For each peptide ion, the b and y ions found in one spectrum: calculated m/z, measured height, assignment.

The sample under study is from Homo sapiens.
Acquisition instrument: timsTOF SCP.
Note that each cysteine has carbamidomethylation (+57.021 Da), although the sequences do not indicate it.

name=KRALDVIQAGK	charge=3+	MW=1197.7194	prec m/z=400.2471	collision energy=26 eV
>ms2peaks
275.171   69 <y3>
285.203   66 <b2>
292.679   88 <b5^2>
356.240   52 <b3>
403.230   85 <y4>
469.325   48 <b4>
516.314   74 <y5>
584.352   100 <b5>
683.420   70 <b6>
END

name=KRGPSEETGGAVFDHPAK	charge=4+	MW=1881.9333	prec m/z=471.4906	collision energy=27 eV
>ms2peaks
315.203   57 <y3>
328.180   55 <b6^2>
357.682   43 <y6^2>
392.701   60 <b7^2>
407.216   63 <y7^2>
439.278   67 <b4>
442.735   45 <y8^2>
443.225   36 <b8^2>
452.262   100 <y4>
471.246   17 <y9^2>
471.736   49 <b9^2>
499.756   46 <y10^2>
500.246   64 <b10^2>
526.310   40 <b5>
535.765   62 <b11^2>
550.280   29 <y11^2>
567.289   74 <y5>
585.299   30 <b12^2>
655.352   33 <b6>
714.357   76 <y6>
716.347   75 <b14^2>
784.395   35 <b7>
813.425   38 <y7>
884.462   25 <y8>
885.442   33 <b8>
941.484   25 <y9>
999.485   28 <b10>
1070.522   39 <b11>
END

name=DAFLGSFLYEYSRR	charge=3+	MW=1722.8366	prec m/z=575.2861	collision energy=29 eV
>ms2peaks
334.140   96 <b3>
567.291   67 <y8^2>
581.315   6 <y4>
610.807   60 <y9^2>
639.317   100 <y10^2>
695.859   90 <y11^2>
710.358   26 <y5>
769.394   90 <y12^2>
1537.780   5 <y12>
END

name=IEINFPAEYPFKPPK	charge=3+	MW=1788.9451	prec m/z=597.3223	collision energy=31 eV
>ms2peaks
243.134   24 <b2>
244.166   31 <y2>
341.218   100 <y3>
356.218   36 <b3>
357.221   79 <y6^2>
438.753   92 <y7^2>
469.313   32 <y4>
470.261   42 <b4>
587.319   60 <y10^2>
616.382   33 <y5>
617.329   25 <b5>
660.853   59 <y11^2>
713.434   55 <y6>
717.874   55 <y12^2>
774.417   26 <y13^2>
785.419   4 <b7>
838.938   27 <y14^2>
876.498   43 <y7>
914.462   30 <b8>
1005.540   31 <y8>
1076.578   26 <y9>
1173.630   28 <y10>
END

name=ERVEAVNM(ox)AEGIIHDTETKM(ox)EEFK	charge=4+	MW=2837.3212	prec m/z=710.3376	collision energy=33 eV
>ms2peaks
473.227   100 <b8^2>
552.266   35 <y4>
585.299   55 <b5>
684.367   38 <b6>
762.356   46 <y12^2>
798.410   30 <b7>
827.397   25 <y6>
911.930   45 <y15^2>
945.446   33 <b8>
947.449   36 <y16^2>
END

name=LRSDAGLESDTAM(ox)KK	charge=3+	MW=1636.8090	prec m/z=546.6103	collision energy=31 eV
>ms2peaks
275.208   20 <y2>
297.668   9 <y5^2>
300.659   16 <b6^2>
355.181   11 <y6^2>
357.201   9 <b7^2>
398.697   16 <y7^2>
421.722   11 <b8^2>
422.243   19 <y3>
463.218   13 <y8^2>
472.251   27 <b4>
493.280   13 <y4>
519.760   12 <y9^2>
543.289   8 <b5>
573.275   8 <b11^2>
594.328   30 <y5>
600.310   100 <b6>
641.303   8 <y12^2>
709.355   21 <y6>
713.394   54 <b7>
796.387   30 <y7>
842.437   23 <b8>
925.430   4 <y8>
929.469   6 <b9>
1038.514   5 <y9>
1044.496   7 <b10>
1216.580   6 <b12>
END

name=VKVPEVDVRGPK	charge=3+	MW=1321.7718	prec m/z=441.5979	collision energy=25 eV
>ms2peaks
278.682   39 <y5^2>
327.239   29 <b3>
385.730   29 <y7^2>
424.292   21 <b4>
450.251   58 <y8^2>
498.777   100 <y9^2>
548.311   34 <y10^2>
553.334   16 <b5>
556.357   41 <y5>
612.359   31 <y11^2>
671.383   23 <y6>
767.430   19 <b7>
770.452   38 <y7>
899.495   18 <y8>
996.547   12 <y9>
END

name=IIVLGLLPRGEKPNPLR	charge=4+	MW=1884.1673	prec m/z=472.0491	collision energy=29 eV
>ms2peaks
326.244   45 <b3>
385.256   48 <y3>
499.299   100 <y4>
582.336   64 <y10^2>
596.352   34 <y5>
638.878   78 <y11^2>
695.420   51 <y12^2>
723.931   51 <y13^2>
724.446   28 <y6>
780.473   38 <y14^2>
830.007   54 <y15^2>
853.489   25 <y7>
1066.612   51 <y9>
END